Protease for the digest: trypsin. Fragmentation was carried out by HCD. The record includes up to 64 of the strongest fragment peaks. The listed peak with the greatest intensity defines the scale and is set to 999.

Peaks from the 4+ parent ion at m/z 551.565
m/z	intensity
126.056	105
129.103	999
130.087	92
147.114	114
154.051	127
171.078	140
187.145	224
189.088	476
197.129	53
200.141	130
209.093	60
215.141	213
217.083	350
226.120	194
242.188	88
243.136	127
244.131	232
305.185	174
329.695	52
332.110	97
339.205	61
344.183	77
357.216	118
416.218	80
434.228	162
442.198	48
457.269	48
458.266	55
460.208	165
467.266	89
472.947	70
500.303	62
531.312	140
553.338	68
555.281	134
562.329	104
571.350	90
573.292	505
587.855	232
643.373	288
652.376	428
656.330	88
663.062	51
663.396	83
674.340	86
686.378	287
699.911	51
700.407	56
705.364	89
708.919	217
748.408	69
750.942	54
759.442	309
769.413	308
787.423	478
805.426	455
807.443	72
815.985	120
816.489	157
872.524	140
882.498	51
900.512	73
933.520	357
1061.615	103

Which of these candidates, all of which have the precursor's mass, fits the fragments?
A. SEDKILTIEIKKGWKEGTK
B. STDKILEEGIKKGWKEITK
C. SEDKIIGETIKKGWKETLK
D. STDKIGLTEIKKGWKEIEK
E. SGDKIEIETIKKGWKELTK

SEDKILTIEIKKGWKEGTK, choice A.

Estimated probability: 99%
Peak labels: y1-H2O at 129.103 | y1-NH3 at 130.087 | y1 at 147.114 | internal LT-CO at 187.145 | a2 at 189.088 | internal LT-H2O at 197.129 | internal LT at 215.141 | b2 at 217.083 | internal KI at 242.188 | internal IE at 243.136 | internal DK at 244.131 | y3 at 305.185 | b3 at 332.110 | internal TIE at 344.183 | internal DKI at 357.216 | y4-H2O at 416.218 | y4 at 434.228 | b4-H2O at 442.198 | internal LTIE at 457.269 | b4 at 460.208 | y8^2 at 467.266 | y12^3 at 472.947 | internal KKGW at 500.303 | y9^2 at 531.312 | b5-H2O at 555.281 | y5 at 562.329 | b5 at 573.292 | y10^2 at 587.855 | y11-H2O^2 at 643.373 | y11^2 at 652.376 | y17^3 at 663.062 | y17^3 isotope at 663.396 | b6 at 686.378 | b12^2 at 699.911 | y12-NH3^2 at 700.407 | y12^2 at 708.919 | y6 at 748.408 | y13^2 at 759.442 | b7-H2O at 769.413 | b7 at 787.423 | y7 at 805.426 | y14^2 at 815.985 | y14^2 isotope at 816.489 | y15^2 at 872.524 | b8-H2O at 882.498 | b8 at 900.512 | y8 at 933.520 | y9 at 1061.615